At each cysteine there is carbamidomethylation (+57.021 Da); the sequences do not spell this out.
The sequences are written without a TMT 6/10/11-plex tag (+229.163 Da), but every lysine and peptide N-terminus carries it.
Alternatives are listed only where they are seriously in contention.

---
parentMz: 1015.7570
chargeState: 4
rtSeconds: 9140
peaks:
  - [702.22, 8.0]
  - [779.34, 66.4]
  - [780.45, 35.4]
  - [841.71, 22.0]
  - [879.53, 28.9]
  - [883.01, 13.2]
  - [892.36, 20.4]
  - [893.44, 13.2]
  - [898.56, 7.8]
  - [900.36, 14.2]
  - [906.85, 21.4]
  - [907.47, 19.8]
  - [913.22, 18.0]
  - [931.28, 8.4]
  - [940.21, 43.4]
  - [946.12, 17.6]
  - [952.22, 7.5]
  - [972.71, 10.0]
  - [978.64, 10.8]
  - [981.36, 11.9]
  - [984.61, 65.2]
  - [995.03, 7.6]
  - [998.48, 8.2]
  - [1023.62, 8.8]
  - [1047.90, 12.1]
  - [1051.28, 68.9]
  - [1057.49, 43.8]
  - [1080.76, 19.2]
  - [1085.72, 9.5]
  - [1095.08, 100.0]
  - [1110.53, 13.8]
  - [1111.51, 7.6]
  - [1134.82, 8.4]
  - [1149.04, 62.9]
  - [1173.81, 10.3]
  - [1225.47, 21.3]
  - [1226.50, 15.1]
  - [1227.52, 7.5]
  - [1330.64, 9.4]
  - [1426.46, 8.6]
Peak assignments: 779.34 is y7, 892.36 is y8, 1225.47 is y11, 883.01 is y16(2+), 900.36 is b6, 1149.04 is b18(2+), 1023.62 is b16(2+) or y9, 1110.53 is y10 or b8-H2O, 780.45 is y7 M+1, 893.44 is y8 M+1, 1226.50 is y11 M+1
Possible identities:
1. ELLDSLPMDAYTHGCILHPELTVDSMIPAYATTR 90%
Mods: only the fixed ones | Elemental formula: C176[13C]4H284N43[15N]O56S3 | Calculated mass: 4058.9995 Da | Precursor error: -0.1 ppm | Share of listed intensity explained: 31% | Bonds covered: 5 of 33 | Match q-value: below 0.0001 | Species: Mus musculus | Neutral mass: 4058.999 Da

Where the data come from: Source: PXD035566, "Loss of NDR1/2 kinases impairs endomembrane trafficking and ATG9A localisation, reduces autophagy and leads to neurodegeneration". Derived from Mus musculus. The proteins underwent trypsin digestion. Data were collected with CID fragmentation on Orbitrap Eclipse. Fragment m/z values are accurate only to about 0.5.